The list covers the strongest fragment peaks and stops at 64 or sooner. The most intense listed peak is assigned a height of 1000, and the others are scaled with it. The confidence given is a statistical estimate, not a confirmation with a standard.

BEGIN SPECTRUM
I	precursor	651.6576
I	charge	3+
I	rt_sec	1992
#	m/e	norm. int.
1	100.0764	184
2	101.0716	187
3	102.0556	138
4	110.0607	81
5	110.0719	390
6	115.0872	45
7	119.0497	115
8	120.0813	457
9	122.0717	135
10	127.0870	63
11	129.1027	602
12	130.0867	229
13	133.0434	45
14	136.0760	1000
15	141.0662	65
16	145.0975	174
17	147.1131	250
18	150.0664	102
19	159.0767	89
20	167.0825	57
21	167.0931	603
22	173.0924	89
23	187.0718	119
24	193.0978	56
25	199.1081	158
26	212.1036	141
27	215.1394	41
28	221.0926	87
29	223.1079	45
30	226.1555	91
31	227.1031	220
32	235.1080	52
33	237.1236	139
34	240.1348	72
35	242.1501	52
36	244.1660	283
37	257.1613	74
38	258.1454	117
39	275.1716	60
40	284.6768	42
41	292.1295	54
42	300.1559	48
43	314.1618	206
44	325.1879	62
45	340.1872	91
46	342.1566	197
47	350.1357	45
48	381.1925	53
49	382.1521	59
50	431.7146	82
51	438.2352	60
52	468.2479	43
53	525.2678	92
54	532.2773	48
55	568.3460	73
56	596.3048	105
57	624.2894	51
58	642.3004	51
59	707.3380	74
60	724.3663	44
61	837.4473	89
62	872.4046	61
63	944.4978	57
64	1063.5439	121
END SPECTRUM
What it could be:
1. H(cam)FGKDFTPELQASYQK (possible)
2. (cam)-HFGKDFTPELQASYQK (unlikely)
The site of the modification is ambiguous.
Marked peaks (top candidate): 147.1131: y1, 275.1716: y2, 438.2352: y3, 525.2678: y4, 596.3048: y5, 724.3663: y6, 837.4473: y7, 1063.5439: y9, 532.2773: y9 2+, 342.1566: b2, 642.3004: b5, 129.1027: y1-H2O, 130.0867: y1-NH3, 257.1613: y2-H2O, 258.1454: y2-NH3, 707.3380: y6-NH3, 624.2894: b5-H2O, 872.4046: b7-H2O, 167.0931: a1, 314.1618: a2, 141.0662: internal AS-H2O, 159.0767: internal AS, 199.1081: internal TP, 227.1031: internal PE, 242.1501: internal LQ, 292.1295: internal YQ, 340.1872: internal PEL, 468.2479: internal PELQ, 101.0716: Q immonium, 102.0556: E immonium, 110.0719: H immonium, 120.0813: F immonium, 136.0760: Y immonium

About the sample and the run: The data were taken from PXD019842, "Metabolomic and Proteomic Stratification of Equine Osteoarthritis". Sampled organism(s): Equus caballus. Synovial fluid treated with hyaluronidase and filtered; native or ProteoMiner-depleted; trypsin (plus Lys-C for depleted) digestion; nanoLC Q Exactive, 60, 90 or 120 min gradients. The sample: material: synovial fluid; extract: native (no depletion). The protease used was trypsin. The measurements were made on Q Exactive.